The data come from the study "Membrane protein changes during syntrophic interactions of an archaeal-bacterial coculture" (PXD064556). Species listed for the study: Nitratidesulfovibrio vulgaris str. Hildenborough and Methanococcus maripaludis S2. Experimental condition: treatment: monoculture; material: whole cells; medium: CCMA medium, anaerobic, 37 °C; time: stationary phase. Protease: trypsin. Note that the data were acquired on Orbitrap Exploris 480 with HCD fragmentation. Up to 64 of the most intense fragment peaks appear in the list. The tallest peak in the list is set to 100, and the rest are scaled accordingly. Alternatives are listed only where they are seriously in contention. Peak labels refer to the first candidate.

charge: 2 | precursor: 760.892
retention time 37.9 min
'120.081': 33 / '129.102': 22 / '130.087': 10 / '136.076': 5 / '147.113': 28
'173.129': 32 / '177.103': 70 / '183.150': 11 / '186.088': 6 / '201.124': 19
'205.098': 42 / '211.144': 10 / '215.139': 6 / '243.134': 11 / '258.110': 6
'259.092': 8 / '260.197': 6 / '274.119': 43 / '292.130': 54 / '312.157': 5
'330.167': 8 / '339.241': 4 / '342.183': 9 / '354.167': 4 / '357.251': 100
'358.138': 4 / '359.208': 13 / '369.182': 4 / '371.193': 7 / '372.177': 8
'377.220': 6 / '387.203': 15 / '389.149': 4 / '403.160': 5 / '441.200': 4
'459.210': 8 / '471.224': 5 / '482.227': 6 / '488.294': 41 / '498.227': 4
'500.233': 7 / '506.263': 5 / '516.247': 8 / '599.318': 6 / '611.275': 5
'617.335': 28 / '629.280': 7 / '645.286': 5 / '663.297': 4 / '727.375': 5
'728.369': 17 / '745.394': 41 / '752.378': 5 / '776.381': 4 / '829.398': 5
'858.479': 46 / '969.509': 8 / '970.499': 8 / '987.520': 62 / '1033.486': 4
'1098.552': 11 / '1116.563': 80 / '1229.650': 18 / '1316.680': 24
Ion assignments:
147.113: y1+
260.197: y2+
357.251: y3+
488.294: y4+
617.335: y5+
745.394: y6+
858.479: y7+
987.520: y8+
1116.563: y9+
1229.650: y10+
1316.680: y11+
205.098: b2+
292.130: b3+
663.297: b6+
776.381: b7+
1033.486: b9+
129.102: y1-H2O+
130.087: y1-NH3+
339.241: y3-H2O+
599.318: y5-H2O+
727.375: y6-H2O+
728.369: y6-NH3+
969.509: y8-H2O+
970.499: y8-NH3+
1098.552: y9-H2O+
274.119: b3-H2O+
387.203: b4-H2O+
516.247: b5-H2O+
645.286: b6-H2O+
177.103: a2+
752.378: prec-NH3++
173.129: int SL-CO
183.150: int PI-CO
201.124: int SL
211.144: int PI
215.139: int LE-CO
243.134: int LE
258.110: int QE
259.092: int EE
312.157: int SLE-H2O
330.167: int SLE
342.183: int MPI
354.167: int LEE-H2O
371.193: int ELQ
372.177: int LEE
389.149: int QEM
459.210: int SLEE
500.233: int EELQ
120.081: imm(F)
Putative peptide: GFSLEELQEMPIK
Conf.: very high, 99%
Competing matches: -
Modifications: none
Calculated mass: 1519.7592 Da
Backbone bonds with an ion: 11 of 12
Taxon: Methanococcus maripaludis
Measured neutral mass: 1519.769 Da
Order not fixed by the main ion series: G1-F2